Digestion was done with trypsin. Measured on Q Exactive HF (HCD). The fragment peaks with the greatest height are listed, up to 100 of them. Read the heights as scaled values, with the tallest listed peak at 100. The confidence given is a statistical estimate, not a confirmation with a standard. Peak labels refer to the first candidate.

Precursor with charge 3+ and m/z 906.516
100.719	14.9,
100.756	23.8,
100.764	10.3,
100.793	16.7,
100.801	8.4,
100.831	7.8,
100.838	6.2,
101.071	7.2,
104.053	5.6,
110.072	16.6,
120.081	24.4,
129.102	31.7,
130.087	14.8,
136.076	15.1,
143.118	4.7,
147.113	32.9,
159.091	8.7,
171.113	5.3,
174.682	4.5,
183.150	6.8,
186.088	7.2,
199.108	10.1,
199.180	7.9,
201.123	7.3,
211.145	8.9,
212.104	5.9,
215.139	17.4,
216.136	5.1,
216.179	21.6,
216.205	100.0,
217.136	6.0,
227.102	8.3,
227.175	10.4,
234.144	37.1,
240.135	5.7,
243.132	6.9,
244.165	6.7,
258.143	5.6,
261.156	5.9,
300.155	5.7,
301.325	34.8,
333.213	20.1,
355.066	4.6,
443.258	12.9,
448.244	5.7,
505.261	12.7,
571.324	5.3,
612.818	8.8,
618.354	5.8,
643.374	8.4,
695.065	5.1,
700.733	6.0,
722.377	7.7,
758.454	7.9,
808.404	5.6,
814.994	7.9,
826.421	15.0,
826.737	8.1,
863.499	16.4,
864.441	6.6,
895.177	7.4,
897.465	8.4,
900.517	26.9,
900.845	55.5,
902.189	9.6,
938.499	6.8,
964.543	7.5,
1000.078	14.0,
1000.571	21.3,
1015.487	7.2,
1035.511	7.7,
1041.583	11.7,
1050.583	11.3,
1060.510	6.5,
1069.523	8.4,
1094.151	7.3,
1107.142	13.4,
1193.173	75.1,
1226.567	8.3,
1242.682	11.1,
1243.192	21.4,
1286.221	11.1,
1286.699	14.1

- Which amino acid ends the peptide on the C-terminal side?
  The residue is lysine (K).

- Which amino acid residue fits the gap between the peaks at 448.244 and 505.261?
  Gap of 57.017 observed, consistent with residue mass 57.021 for glycine (G).

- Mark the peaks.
  147.11 y1+ +K, 234.14 y2+ +S, 333.21 y3+ +V, 448.24 y4+ +D, 505.26 y5+ +G, 618.35 y6+ +L, 243.13 b2+ +EL, 722.38 b6+, 758.45 b13++, 814.99 b14++ +I, 964.54 b17++ +NNA, 1000.08 b18++ +A, 1050.58 b19++ +T, 1107.14 b20++ +L, 1193.17 b22++ +GD, 1242.68 b23++ +V, 1286.22 b24++ +S, 129.10 y1-H2O+, 130.09 y1-NH3+, 216.14 y2-H2O+, 240.14 b4-NH3++, 863.50 b15-NH3++, 1041.58 b19-H2O++, 215.14 a2+, 900.52 p-H2O+++, 900.85 p-NH3+++, 300.16 internal-EGL, 101.07 imm Q, 1000.57 b18++ iso1, 1243.19 b23++ iso1

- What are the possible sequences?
  #1 ELPRPEGLQRLLLINNAATLGDVSK (prob. 0.99)

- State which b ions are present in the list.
  b2, b6, b13, b14, b17, b18, b19, b20, b22, b23 and b24.